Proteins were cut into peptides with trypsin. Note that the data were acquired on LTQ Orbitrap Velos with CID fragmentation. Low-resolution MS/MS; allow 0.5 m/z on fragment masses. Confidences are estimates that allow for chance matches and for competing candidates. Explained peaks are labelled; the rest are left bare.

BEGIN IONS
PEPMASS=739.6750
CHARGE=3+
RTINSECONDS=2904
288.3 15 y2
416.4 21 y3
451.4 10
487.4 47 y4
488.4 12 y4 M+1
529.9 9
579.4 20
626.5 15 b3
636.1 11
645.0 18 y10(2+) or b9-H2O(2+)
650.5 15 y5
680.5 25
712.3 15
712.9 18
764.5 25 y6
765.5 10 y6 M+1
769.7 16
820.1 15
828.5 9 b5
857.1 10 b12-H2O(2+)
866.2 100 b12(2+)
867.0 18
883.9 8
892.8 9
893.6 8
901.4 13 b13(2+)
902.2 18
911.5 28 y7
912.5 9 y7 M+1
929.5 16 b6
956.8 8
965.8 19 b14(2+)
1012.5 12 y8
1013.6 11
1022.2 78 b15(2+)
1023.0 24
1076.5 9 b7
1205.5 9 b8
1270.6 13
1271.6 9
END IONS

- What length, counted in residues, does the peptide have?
  16 residues.

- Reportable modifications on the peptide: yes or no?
  Modified: yes (an iTRAQ 8-plex tag on the N-terminus, oxidation on M7 and oxidation on M10).

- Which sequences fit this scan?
  [+304.2054]-SAYDSTM[+15.9949]ETM[+15.9949]NYAQIR
Confidence: almost certain, 99%
Not ruled out: none found

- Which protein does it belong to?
  ATP-citrate synthase (Acly, P16638, Rattus norvegicus), residues 576 to 591.